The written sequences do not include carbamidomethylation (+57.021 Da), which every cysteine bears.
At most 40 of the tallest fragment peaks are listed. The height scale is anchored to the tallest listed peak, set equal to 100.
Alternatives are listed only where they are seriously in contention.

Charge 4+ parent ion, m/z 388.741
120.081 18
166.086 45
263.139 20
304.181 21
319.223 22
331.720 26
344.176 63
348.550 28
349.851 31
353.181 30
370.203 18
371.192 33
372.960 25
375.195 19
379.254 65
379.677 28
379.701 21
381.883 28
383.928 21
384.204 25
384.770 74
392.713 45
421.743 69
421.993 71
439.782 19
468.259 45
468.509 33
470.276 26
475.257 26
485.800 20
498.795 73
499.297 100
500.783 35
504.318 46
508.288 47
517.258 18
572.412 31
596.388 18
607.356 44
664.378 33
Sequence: KKPDLSDPVLKAKL
Conf.: 60%
Observed mass: 1550.935 Da
Peaks accounted for: 572.412 (y5+), 384.770 (y7++), 485.800 (y9++), 392.713 (b7++), 384.204 (b7-NH3++)

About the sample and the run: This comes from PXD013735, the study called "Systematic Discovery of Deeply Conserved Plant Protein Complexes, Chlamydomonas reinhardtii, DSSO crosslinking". The sample is from Chlamydomonas reinhardtii. The digest was prepared with chymotrypsin. Acquired on Orbitrap Fusion Lumos with CID.